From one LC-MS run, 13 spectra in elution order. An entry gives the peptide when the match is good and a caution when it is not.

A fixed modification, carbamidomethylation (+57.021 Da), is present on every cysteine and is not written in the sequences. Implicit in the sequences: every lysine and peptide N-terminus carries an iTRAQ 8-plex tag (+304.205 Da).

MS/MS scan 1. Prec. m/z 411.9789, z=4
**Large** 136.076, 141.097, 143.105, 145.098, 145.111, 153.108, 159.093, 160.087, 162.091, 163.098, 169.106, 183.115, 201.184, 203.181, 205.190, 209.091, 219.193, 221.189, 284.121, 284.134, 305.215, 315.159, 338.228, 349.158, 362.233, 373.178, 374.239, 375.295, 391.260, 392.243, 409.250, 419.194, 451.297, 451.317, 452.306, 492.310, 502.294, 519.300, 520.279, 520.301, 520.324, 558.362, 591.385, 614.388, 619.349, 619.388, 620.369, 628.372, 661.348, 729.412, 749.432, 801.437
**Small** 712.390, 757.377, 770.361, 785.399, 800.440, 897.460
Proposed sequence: SQVEPADYK, probability 99%
Modified residues: only the fixed ones | Mass error: -7.0 ppm | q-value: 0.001
Peak labels: 136.076: immonium Y | 520.301: b2+ | 451.317: y1+ | 392.243: b1+ | 502.294: b2-H2O+ | 284.121: int PAD | 614.388: y2+ | 729.412: y3+ | 492.310: a2+ | 800.440: y4+ | 712.390: y3-NH3+

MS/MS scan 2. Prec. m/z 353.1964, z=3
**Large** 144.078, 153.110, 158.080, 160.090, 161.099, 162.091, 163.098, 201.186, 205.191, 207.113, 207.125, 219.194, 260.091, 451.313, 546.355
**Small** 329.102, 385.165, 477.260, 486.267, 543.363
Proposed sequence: unidentified

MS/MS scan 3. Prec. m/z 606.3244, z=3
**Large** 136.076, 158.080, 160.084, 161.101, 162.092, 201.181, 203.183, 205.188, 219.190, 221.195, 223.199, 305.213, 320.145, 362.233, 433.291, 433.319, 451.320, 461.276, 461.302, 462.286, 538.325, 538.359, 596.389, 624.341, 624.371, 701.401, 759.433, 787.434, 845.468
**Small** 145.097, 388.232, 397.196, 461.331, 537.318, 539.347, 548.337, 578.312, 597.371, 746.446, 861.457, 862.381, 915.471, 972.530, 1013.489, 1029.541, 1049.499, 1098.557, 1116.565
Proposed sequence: not identified

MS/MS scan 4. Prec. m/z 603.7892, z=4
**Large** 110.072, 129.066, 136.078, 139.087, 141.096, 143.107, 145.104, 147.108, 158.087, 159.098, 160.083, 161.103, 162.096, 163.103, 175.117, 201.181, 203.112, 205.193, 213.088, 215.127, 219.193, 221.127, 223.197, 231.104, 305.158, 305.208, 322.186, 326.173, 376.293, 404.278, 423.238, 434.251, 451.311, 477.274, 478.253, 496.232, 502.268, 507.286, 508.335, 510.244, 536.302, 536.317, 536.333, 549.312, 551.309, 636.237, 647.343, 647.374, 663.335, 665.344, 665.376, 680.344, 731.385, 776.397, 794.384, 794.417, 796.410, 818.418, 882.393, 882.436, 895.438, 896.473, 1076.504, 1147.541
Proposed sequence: VM[+15.9949]EDSHGAGQGQTEELTFR, probability 99%
Modified residues: oxidation on M2 | Mass error: -2.2 ppm | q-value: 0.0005
Peak labels: 404.278: b1+ | 110.072: immonium H | 322.186: y2+ | 1076.504: b7+ | 423.238: y3+ | 175.117: y1+ | 895.438: y7+ | 536.317: y4+ | 794.417: y6+ | 203.112: y3-H2O++ | 731.385: b4-CH4SO+ | 551.309: b2+ | 376.293: a1+ | 305.158: y2-NH3+ | 1147.541: b8+ | 776.397: y6-H2O+ | 818.418: b5-CH4SO+ | 647.343: y5-H2O+ | 510.244: b6++

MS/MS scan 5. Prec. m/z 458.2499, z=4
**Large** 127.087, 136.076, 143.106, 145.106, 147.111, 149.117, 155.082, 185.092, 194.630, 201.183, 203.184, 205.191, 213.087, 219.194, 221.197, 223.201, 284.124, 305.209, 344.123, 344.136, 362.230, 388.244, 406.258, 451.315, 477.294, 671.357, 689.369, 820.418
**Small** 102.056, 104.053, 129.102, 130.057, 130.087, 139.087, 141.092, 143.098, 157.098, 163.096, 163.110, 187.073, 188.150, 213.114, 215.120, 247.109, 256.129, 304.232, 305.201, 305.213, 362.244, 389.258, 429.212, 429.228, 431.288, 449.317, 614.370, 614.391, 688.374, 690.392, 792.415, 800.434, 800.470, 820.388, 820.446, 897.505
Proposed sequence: TAPDMIPGEYK, probability 99%
Modified residues: only the fixed ones | Mass error: -8.2 ppm | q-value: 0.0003
Peak labels: 136.076: immonium Y | 689.369: b4+ | 451.315: y1+ | 477.294: b2+ | 406.258: b1+ | 284.124: int APD | 305.209: tag ion | 344.123: int PDM | 820.418: b5+ | 671.357: b4-H2O+ | 800.434: y4+ | 102.056: immonium E | 792.415: a5+ | 897.505: y5+ | 614.391: y2+ | 104.053: immonium M

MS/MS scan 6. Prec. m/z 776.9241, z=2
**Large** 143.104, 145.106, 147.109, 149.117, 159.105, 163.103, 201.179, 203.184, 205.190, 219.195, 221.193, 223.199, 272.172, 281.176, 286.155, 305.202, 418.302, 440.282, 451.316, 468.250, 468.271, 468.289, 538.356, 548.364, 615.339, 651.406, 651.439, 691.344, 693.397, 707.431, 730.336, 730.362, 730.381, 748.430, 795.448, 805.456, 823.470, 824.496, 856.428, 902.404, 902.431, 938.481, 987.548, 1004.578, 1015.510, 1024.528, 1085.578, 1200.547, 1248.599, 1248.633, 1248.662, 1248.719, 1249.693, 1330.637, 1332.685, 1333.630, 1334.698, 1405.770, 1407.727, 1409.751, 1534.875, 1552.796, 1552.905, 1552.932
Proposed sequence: YFDGDLSK, probability 99%
Modified residues: only the fixed ones | Mass error: -3.7 ppm | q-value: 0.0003
Peak labels: 451.316: y1+ | 468.271: b1+ | 1015.510: b6+ | 730.362: b3+ | 902.431: b5+ | 615.339: b2+ | 651.439: y3+ | 823.470: y5+ | 538.356: y2+ | 1085.578: y7+ | 440.282: a1+

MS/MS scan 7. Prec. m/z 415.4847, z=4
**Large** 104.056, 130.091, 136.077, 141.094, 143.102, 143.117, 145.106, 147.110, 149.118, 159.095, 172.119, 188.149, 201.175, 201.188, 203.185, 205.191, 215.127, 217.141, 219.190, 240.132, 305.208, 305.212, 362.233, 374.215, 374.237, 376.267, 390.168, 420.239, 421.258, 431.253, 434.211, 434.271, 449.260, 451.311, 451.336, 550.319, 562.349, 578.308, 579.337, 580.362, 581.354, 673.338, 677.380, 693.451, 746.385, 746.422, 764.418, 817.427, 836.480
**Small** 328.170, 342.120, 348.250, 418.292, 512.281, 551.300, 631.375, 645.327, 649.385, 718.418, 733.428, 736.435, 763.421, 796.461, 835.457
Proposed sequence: GSEVSAMLEK, probability 99%
Modified residues: only the fixed ones | Mass error: -4.4 ppm | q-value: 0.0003
Peak labels: 451.311: y1+ | 578.308: b3+ | 580.362: y2+ | 362.233: b1+ | 431.253: b2-H2O+ | 746.385: b5-H2O+ | 449.260: b2+ | 693.451: y3+ | 562.349: y2-H2O+ | 764.418: b5+ | 305.212: tag ion | 677.380: b4+ | 817.427: b6-H2O+ | 550.319: a3+ | 835.457: b6+ | 649.385: a4+

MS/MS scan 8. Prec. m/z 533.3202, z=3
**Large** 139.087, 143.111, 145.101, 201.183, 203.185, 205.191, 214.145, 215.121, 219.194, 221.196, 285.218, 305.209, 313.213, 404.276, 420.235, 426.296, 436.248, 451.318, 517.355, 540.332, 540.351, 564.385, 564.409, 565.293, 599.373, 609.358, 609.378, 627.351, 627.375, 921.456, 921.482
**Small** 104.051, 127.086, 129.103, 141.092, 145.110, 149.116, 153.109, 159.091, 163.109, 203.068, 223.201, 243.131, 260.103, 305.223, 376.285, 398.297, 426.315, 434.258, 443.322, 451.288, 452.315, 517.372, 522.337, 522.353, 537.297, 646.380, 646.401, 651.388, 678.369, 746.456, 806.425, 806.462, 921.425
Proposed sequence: VLECDIIK, probability 85%
Modified residues: only the fixed ones | Mass error: +1.1 ppm | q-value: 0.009
Peak labels: 451.318: y1+ | 404.276: b1+ | 305.209: tag ion | 921.456: b5+ | 564.409: y2+ | 646.401: b3+ | 517.372: b2+ | 806.425: b4+ | 376.285: a1+

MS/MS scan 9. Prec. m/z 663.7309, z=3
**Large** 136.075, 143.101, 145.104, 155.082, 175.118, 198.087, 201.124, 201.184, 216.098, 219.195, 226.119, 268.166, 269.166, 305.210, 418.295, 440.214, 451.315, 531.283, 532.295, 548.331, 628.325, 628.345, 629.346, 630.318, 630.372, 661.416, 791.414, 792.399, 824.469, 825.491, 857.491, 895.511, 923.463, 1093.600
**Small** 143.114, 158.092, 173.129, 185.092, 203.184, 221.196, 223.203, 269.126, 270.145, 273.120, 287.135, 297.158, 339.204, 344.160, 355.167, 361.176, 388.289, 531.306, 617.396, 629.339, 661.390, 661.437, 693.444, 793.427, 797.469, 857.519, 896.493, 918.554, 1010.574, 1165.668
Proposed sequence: LPVQDITPQELK, probability 45%
Peak labels: 418.295: b1+ | 305.210: tag ion | 451.315: y1+ | 857.491: b5+ | 918.554: y5+ | 693.444: y3+

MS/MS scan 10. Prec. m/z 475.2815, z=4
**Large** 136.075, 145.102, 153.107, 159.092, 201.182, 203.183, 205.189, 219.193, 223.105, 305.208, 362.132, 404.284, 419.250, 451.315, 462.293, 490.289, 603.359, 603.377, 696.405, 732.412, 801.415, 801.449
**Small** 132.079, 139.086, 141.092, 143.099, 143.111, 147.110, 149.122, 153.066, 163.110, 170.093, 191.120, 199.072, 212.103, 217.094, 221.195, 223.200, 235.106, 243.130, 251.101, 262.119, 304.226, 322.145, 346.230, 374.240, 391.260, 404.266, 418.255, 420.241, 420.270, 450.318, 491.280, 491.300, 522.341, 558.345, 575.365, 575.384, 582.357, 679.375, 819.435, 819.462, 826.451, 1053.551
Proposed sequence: unassigned

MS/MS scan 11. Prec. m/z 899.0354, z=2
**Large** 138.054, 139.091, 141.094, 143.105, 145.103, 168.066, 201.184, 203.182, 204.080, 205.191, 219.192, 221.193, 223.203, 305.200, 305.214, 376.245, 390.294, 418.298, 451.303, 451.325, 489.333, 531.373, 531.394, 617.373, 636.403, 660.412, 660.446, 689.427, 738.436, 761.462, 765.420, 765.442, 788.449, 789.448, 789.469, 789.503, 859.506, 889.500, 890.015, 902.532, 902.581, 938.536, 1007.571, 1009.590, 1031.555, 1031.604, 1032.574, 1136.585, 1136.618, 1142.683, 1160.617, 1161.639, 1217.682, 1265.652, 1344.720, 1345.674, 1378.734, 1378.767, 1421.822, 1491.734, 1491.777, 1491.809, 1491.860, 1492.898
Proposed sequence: AIEAVAISTWK, probability 90%
Modified residues: only the fixed ones | Mass error: -5.3 ppm | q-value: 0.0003
Peak labels: 376.245: b1+ | 451.325: y1+ | 489.333: b2+ | 689.427: b4+ | 859.506: b6+ | 1421.822: y10+ | 738.436: y3+ | 890.015: parent-H2O++ | 1142.683: b9-H2O+ | 938.536: y5+ | 1009.590: y6+

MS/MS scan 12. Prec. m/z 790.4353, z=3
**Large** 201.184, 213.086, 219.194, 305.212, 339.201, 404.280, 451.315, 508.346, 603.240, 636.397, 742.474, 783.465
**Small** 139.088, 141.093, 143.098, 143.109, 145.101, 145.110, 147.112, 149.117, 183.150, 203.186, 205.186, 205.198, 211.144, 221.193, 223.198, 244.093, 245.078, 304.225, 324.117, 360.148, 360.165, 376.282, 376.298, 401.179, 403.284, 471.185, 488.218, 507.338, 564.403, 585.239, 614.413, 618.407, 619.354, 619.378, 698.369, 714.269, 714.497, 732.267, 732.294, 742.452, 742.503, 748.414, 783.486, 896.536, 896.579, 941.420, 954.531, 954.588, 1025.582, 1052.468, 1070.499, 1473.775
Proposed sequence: VPLQPDFQDELFQGK, probability 99%
Modified residues: only the fixed ones | Mass error: -2.0 ppm | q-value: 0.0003
Peak labels: 404.280: b1+ | 508.346: y2+ | 451.315: y1+ | 783.465: y4+ | 339.201: int PLQ | 742.474: b4+ | 636.397: y3+ | 213.086: int PD | 305.212: tag ion | 603.240: int PDFQD | 614.413: b3+ | 376.282: a1+ | 619.378: y3-NH3+ | 245.078: int DE | 183.150: int PL-CO | 1473.775: b10+ | 1025.582: y6+ | 211.144: int PL | 244.093: int QD | 896.536: y5+

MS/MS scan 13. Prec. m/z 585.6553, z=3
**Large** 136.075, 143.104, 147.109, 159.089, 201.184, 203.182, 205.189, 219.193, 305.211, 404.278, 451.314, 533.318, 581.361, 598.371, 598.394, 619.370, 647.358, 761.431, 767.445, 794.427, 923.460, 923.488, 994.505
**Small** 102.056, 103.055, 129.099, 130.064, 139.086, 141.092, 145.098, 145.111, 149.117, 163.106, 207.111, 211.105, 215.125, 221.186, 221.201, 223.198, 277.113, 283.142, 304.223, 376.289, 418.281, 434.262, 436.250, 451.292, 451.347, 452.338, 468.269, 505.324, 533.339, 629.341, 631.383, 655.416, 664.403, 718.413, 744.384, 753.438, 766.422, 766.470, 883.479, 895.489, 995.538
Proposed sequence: VENFEAYFK, probability 98%
Modified residues: only the fixed ones | Mass error: -3.4 ppm | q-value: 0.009
Peak labels: 647.358: b3+ | 451.314: y1+ | 136.075: immonium Y | 404.278: b1+ | 533.318: b2+ | 305.211: tag ion | 794.427: b4+ | 994.505: b6+ | 923.460: b5+ | 619.370: a3+ | 581.361: y2-NH3+ | 505.324: a2+ | 277.113: int FE

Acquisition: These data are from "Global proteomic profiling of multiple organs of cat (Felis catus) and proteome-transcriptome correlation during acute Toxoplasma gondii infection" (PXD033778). The origin of the sample is Felis catus. The sample: time: 7 days post-infection. Proteins were subjected to digestion with trypsin. The peptides were measured on TripleTOF 5600.